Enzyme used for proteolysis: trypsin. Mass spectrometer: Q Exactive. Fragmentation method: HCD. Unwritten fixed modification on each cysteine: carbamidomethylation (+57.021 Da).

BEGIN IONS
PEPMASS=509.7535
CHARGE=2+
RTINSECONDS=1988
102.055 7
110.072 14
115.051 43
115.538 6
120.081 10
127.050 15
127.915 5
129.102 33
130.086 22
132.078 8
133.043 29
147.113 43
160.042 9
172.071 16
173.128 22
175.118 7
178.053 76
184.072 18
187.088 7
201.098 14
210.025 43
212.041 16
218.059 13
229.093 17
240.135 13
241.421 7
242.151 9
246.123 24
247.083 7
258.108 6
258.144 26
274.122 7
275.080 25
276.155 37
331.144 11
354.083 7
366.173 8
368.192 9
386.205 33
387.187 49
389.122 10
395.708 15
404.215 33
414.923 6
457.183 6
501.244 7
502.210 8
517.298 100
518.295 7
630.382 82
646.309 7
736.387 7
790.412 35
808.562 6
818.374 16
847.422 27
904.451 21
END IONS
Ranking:
- GGGGCLLQEK | very strong, 99%
Calculated mass: 1017.4913 Da | Bond coverage: 8 of 9 | Residues the ladder does not order: none
Fragment ions:
ion	m/z
y4	517.298
y5	630.382
y3-NH3	387.187
y1	147.113
b2	115.051
y2	276.155
y6	790.412
y3	404.215
y3-H2O	386.205
y1-H2O	129.102
immonium C(cam)	133.043
y7	847.422
y2-H2O	258.144
GGC internal	275.080
y1-NH3	130.086
y8	904.451
b4	229.093
b3	172.071
y6^2+	395.708
a4	201.098
GC internal	218.059
GCL internal	331.144
b5	389.122
LQ internal	242.151
b6	502.210
immonium E	102.055
CL internal	274.122
precursor-NH3^2+	501.244
QE internal	258.108